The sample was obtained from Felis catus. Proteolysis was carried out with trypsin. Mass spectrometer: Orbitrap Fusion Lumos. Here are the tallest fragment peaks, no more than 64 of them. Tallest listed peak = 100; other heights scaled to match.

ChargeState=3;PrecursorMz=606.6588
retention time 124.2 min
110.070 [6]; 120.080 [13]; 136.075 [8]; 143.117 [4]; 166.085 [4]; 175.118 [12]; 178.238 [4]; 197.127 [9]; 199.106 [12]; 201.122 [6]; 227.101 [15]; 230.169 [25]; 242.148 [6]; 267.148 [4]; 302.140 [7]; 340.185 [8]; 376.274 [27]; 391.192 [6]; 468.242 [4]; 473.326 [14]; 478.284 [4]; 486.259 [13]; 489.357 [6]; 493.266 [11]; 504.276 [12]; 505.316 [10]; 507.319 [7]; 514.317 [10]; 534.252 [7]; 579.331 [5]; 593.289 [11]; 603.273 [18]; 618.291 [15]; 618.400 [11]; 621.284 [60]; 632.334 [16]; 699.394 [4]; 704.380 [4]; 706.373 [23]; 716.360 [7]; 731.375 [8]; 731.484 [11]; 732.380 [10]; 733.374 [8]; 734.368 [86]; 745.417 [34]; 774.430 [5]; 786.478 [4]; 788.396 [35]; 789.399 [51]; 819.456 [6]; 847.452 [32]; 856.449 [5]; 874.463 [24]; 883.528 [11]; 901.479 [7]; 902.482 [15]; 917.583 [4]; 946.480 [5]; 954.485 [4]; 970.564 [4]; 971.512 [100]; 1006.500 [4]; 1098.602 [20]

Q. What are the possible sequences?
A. [+229.1629]-SC[+57.0215]GSLLPELQLSER
Confidence: firm

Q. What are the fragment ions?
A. 175.118 = y1, 391.192 = y3, 504.276 = y4, 632.334 = y5, 745.417 = y6, 874.463 = y7, 971.512 = y8, 486.259 = y8 2+, 534.252 = b3, 621.284 = b4, 734.368 = b5, 847.452 = b6, 856.449 = y7-H2O, 954.485 = y8-NH3, 603.273 = b4-H2O, 716.360 = b5-H2O, 593.289 = a4, 706.373 = a5, 819.456 = a6, 199.106 = int(PE-CO), 201.122 = int(SL), 227.101 = int(PE), 242.148 = int(LQ), 340.185 = int(LPE), 468.242 = int(PELQ), 230.169 = intact tag

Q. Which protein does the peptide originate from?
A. PROP1-like PPR domain-containing protein (LRPPRC, A0ABI7XU63), residues 129 to 142.

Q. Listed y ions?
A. y1, y3, y4, y5, y6, y7 and y8.

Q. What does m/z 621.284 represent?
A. The peak at m/z 621.284 is the ion b4, which here means the first 4 residues (SCGS), charge 1+.